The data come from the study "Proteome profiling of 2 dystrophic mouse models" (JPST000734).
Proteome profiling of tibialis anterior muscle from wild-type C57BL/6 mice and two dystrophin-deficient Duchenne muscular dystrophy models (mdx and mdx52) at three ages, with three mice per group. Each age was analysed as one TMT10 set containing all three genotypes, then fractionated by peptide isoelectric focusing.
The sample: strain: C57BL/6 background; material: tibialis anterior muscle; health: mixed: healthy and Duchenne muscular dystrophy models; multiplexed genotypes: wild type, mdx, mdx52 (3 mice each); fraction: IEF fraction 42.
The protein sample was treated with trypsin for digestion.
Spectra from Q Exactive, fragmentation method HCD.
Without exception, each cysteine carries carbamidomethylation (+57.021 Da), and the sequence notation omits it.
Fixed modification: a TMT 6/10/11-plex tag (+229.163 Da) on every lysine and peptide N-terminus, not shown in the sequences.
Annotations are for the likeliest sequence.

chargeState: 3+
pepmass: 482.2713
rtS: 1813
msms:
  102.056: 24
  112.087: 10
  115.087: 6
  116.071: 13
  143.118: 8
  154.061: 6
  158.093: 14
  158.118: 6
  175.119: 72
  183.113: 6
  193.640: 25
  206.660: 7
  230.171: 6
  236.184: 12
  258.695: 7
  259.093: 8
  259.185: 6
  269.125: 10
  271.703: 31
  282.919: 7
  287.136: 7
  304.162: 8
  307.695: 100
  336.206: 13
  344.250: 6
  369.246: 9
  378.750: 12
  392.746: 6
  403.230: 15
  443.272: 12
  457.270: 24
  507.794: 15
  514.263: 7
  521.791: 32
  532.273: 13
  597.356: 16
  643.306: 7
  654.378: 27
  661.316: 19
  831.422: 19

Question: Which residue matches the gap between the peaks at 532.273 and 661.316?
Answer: The observed gap, 129.043, agrees with the residue mass of glutamate (E), 129.043.

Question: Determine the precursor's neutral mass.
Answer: 1443.792 Da, where the mass equals 3 times (m/z − 1.00728).

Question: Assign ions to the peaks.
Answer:
m/z 175.119: y1 +R
m/z 304.162: y2 +E
m/z 403.230: y3 +V
m/z 532.273: y4 +E
m/z 661.316: y5 +E
m/z 831.422: y7 +GI
m/z 193.640: b1++ +R
m/z 307.695: b3++ +LD
m/z 336.206: b4++ +G
m/z 392.746: b5++ +I
m/z 457.270: b6++ +E
m/z 521.791: b7++ +E
m/z 158.093: y1-NH3
m/z 287.136: y2-NH3
m/z 514.263: y4-H2O
m/z 643.306: y5-H2O
m/z 597.356: b3-NH3
m/z 654.378: b4-NH3
m/z 259.093: int(EE)
m/z 102.056: immonium E
m/z 112.087: immonium R-NH3
m/z 230.171: whole tag

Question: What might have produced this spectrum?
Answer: RLDGIEEVER [0.99]

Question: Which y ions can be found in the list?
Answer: y1, y2, y3, y4, y5 and y7.

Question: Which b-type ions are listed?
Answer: b1, b3, b4, b5, b6 and b7.

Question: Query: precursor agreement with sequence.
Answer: Calculated m/z 482.2701 implies an error of +2.5 ppm.